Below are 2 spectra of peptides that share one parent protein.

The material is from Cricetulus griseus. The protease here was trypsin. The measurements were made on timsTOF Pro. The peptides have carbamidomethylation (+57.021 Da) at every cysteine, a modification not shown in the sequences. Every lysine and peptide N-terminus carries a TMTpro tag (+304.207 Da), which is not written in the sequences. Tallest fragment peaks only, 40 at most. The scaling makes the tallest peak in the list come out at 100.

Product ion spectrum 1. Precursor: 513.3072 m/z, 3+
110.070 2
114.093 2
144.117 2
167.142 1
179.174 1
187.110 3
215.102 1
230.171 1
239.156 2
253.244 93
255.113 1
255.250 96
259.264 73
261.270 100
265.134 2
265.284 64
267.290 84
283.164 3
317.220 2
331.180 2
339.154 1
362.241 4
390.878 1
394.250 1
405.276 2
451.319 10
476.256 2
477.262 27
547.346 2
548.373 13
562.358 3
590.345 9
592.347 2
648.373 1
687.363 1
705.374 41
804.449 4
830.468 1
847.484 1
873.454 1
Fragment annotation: y1 at 451.319, y2 at 548.373, b1 at 362.241, b2 at 477.262, b3 at 590.345, b4 at 705.374, b5 at 804.449, b4-H2O at 687.363, b6-H2O at 873.454, a3 at 562.358
Rank 1: GDIDVSVPK - confident

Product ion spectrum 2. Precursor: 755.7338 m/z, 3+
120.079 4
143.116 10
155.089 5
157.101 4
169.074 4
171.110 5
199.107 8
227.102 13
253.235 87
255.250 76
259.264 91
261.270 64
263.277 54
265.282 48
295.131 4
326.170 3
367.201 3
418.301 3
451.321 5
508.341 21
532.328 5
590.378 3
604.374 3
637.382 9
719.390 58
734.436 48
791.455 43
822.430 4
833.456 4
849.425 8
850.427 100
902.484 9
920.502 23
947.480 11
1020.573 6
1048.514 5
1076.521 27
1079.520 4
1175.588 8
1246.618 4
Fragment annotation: y1 at 451.321, y2 at 508.341, y3 at 637.382, y4 at 734.436, y5 at 791.455, y6 at 920.502, b1 at 418.301, b4 at 719.390, b5 at 850.427, b6 at 947.480, b7 at 1076.521, b8 at 1175.588, b9 at 1246.618, y6-H2O at 902.484, a5 at 822.430, int. PE-CO at 199.107, int. PE at 227.102, int. PEV at 326.170
Rank 1: LDADMPEVAVEGPEGK - confident

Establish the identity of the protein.
Neuroblast differentiation-associated protein AHNAK isoform X20 (Ahnak, A0A9J7GVT0).